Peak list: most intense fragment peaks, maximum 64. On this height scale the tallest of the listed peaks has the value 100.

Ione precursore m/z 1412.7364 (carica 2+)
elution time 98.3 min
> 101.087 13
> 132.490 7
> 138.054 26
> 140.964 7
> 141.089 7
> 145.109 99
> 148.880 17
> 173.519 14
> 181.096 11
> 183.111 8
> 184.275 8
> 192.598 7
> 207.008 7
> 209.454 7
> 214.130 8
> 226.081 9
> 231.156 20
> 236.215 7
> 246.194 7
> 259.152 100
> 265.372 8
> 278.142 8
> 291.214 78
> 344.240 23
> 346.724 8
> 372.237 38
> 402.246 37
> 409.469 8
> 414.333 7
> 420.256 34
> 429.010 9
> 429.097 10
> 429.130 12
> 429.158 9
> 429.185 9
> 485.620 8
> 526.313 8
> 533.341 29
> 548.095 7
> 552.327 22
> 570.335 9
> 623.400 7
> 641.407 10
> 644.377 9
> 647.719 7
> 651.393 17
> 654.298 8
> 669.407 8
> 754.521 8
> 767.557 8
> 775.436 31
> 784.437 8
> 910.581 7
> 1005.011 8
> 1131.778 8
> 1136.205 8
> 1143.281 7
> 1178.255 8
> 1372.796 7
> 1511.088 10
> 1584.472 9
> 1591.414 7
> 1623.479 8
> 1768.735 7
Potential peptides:
- [iTRAQ4plex]-NIPTVNENLENYYLEVNQLEK[iTRAQ4plex] 90%
Modifications: an iTRAQ 4-plex tag on the N-terminus and an iTRAQ 4-plex tag on K21; Calculated monoisotopic mass: 2823.4534 Da; Precursor error: +1.7 ppm; Matched intensity: 57%; Backbone bonds with an ion: 8 of 20; Protein: Lumican (LUM, P51884); Position in protein: 268-288; Taxon: Homo sapiens; Order not fixed by the main ion series: P3-T4, N6-V16, N17-Q18
Fragment annotation: whole tag = 145.109, a1 = 231.156, b1 = 259.152, y1 = 291.214, a2 = 344.240, b2 = 372.237, y2-18 = 402.246, y2 = 420.256, y3 = 533.341, b4-18 = 552.327, b4 = 570.335, a5 = 641.407, y4-17 = 644.377, b5-18 = 651.393, b5 = 669.407, y5 = 775.436

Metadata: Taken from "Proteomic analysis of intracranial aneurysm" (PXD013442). The biological source of the sample is Homo sapiens. Sample details: material: brain vessel tissue; groups in itraq mix: control and three intracranial aneurysm subgroups (pooled). For digestion, trypsin was used. Data were collected with HCD fragmentation on LTQ Orbitrap.